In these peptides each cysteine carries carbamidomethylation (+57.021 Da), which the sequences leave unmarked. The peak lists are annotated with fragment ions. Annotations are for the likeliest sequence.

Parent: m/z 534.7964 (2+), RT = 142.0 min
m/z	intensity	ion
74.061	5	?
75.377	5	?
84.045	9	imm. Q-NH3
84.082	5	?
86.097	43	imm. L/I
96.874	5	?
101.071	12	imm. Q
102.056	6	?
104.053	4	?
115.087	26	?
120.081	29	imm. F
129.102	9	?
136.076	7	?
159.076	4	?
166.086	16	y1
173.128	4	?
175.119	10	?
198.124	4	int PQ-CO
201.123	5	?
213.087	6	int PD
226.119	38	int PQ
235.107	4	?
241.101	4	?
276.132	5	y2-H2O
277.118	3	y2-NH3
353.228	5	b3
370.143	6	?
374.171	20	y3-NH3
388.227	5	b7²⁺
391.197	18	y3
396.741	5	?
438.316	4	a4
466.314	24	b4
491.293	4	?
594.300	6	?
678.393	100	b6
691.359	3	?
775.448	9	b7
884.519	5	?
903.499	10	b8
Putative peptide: RPVLPDPQF - 98%
PTMs: none
Calculated mass: 1067.5764 Da
Matched intensity: 73%
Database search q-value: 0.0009
Precursor neutral mass: 1067.578 Da
Peptide ends: one end was not made by the enzyme
Residues the ladder does not order: R1-V3, P5-D6

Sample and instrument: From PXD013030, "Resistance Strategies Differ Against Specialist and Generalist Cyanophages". Sample details: organism: Synechococcus; treatment: cyanophage infection. Digestion of the proteins employed trypsin. Mass spectrometer: Q Exactive. Fragmentation method: HCD.